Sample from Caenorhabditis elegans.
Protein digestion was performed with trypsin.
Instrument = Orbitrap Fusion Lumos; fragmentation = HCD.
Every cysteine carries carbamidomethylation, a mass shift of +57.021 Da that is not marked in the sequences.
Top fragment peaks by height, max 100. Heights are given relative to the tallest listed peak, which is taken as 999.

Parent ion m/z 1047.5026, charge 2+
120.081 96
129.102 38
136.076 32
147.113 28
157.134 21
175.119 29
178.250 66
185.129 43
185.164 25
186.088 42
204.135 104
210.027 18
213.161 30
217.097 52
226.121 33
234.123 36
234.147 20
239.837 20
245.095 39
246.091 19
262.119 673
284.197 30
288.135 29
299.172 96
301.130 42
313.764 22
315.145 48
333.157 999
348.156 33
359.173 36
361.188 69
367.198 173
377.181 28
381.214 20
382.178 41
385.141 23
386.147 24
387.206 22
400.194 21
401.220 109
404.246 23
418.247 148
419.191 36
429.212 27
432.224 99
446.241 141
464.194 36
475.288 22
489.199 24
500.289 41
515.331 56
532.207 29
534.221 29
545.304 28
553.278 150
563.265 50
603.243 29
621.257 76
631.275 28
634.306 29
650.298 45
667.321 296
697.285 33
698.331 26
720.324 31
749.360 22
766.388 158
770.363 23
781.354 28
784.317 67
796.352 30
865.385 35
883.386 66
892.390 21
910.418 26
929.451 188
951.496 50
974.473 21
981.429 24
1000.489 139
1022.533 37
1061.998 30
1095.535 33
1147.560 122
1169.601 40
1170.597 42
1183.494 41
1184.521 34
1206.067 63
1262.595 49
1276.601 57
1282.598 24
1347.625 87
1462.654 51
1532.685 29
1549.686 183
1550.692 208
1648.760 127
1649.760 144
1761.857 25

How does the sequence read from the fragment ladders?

Precursor at m/z 1047.5026 and 2+, hence neutral mass 2092.991 Da.

y series, read from the C-terminus, beginning at water plus a proton (19.018):
y1 147.113: +128.095 = K
y2 204.135: +57.022 = G
y3 367.198: +163.063 = Y
y4 553.278: +186.080 = W
y5 667.321: +114.043 = N
y6 766.388: +99.067 = V
y7 929.451: +163.063 = Y
y8 1000.489: +71.038 = A
y9 1147.560: +147.071 = F
y10 1276.601: +129.041 = E
y11 1347.625: +71.024 = A
y12 1462.654: +115.029 = D
y13 1549.686: +87.032 = S
y14 1648.760: +99.074 = V
y15 1761.857: +113.097 = L/I
Delta mass, final y ion to intact peptide (MH+): 332.14 = residues not identified by this step

Reading the b ions from the N-terminus, with a proton (1.007) as the start:
b2 262.119: +261.112 = a gap that could be F + N
b3 333.157: +71.038 = A
b4 446.241: +113.084 = L/I
b5 545.304: +99.063 = V

Result: (261.112 Da)ALVSDAEFAYVNWYGK, incomplete where a mass is shown. Mass does not tell L from I, so L stands for either.

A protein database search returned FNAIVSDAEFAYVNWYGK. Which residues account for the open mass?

261.112 Da is FN, whose residues add up to 261.111.
The whole peptide comes to 2092.989 Da, against 2092.991 measured.

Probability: 99%
Matched peaks:
333.157,b3
262.119,b2
667.321,y5
1550.692,y13 iso1
929.451,y7
1549.686,y13
367.198,y3
766.388,y6
553.278,y4
418.247,a4
1649.760,y14 iso1
446.241,b4
1000.489,y8
1648.760,y14
1147.560,y9
204.135,y2
299.172,internal NAI
120.081,immonium F
1347.625,y11
1276.601,y10
1462.654,y12
563.265,internal YVNW
315.145,b3-H2O
650.298,y5-NH3
185.129,internal AI
186.088,internal NA
301.130,internal NW
382.178,internal FAY
245.095,b2-NH3
129.102,y1-H2O
464.194,internal NWY
419.191,internal AEFA
234.123,a2
348.156,internal AEF
136.076,immonium Y
284.197,internal AIV
213.161,internal IV
1532.685,y13-NH3
377.181,internal YVN
545.304,b5
147.113,y1
429.212,b4-NH3
185.164,internal IV-CO
1761.857,y15
749.360,y6-NH3
157.134,internal AI-CO